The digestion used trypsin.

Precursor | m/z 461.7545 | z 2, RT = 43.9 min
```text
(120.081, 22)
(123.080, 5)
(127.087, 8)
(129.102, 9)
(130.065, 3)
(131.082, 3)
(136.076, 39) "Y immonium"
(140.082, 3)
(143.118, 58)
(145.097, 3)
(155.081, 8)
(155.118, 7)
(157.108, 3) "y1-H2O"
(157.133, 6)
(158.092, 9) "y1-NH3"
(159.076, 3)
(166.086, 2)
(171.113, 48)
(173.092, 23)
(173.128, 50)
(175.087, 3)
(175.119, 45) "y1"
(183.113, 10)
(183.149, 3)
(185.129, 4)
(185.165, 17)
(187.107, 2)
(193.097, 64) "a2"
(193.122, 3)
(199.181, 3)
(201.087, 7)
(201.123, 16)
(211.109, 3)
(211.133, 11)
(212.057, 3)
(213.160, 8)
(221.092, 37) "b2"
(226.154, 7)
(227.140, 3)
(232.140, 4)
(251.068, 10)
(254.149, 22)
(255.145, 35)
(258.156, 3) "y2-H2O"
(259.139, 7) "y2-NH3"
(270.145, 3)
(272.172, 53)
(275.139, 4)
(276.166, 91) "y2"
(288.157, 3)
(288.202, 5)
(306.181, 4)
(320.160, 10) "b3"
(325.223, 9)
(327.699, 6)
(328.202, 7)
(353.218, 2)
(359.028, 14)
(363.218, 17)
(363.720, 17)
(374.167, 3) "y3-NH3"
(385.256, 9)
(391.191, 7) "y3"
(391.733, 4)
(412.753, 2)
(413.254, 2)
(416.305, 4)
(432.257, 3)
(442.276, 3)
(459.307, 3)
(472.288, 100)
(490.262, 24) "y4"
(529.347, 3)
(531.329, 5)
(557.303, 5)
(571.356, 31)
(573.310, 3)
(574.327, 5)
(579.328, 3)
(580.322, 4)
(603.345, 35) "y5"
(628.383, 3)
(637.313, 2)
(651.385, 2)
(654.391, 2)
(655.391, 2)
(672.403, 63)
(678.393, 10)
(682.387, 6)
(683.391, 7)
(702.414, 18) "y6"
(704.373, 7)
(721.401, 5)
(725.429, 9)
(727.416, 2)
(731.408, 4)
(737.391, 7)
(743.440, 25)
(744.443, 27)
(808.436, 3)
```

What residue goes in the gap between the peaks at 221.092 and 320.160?
Subtraction gives 99.068, which matches the residue mass of valine (V) (99.068).

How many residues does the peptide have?
Length: 8 residues.

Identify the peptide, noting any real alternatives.
GYVIVDTR
Confidence: high
Alternative assignments: none close

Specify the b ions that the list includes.
b2 and b3.

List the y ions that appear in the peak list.
y1, y2, y3, y4, y5 and y6.

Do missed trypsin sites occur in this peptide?
No missed cleavages.

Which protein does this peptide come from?
Beta-lactamase domain-containing protein (PTSG_06176, F2UC62, Salpingoeca rosetta), residues 426 to 433 (shared; other genes: 1).